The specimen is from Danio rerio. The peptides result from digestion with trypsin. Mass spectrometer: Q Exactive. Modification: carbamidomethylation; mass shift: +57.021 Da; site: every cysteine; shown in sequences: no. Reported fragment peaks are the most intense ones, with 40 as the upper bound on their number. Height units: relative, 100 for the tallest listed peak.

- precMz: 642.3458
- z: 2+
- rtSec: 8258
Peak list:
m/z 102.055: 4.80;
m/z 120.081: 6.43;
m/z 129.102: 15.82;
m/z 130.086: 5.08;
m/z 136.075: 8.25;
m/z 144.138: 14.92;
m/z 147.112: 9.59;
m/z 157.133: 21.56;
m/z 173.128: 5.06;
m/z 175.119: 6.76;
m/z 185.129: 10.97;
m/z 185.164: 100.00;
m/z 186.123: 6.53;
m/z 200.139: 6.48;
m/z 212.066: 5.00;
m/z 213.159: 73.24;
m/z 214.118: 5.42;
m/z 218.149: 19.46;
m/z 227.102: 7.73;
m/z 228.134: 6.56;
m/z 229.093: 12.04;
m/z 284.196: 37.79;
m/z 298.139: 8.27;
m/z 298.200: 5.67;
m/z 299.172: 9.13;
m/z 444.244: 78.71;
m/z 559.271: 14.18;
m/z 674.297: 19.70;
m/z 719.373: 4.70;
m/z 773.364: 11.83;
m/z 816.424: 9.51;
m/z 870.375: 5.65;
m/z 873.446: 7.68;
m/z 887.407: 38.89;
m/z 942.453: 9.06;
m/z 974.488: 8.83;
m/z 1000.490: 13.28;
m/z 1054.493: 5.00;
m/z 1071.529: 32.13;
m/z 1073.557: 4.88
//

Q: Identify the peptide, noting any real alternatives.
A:
- VIAINVDDPEAK (99%)

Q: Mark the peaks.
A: E immonium at 102.055, y1-H2O at 129.102, y1-NH3 at 130.086, y1 at 147.112, int(IA-CO) at 157.133, int(IA) at 185.129, a2 at 185.164, int(NV-CO) at 186.123, y2-H2O at 200.139, b2 at 213.159, int(NV) at 214.118, y2 at 218.149, int(PE) at 227.102, int(IN) at 228.134, b3 at 284.196, int(PEA) at 298.139, int(AIN) at 299.172, y4 at 444.244, y5 at 559.271, y6 at 674.297, y7 at 773.364, y8-NH3 at 870.375, y8 at 887.407, y9 at 1000.490, y10-NH3 at 1054.493, y10 at 1071.529

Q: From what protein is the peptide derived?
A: inorganic diphosphatase (ppa1b, Q568N9), residues 157 to 168.

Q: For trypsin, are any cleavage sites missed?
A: None present.

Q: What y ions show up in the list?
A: y1, y2, y4, y5, y6, y7, y8, y9 and y10.

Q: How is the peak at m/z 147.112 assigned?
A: m/z 147.112: y1, the last residue (K), charge 1+.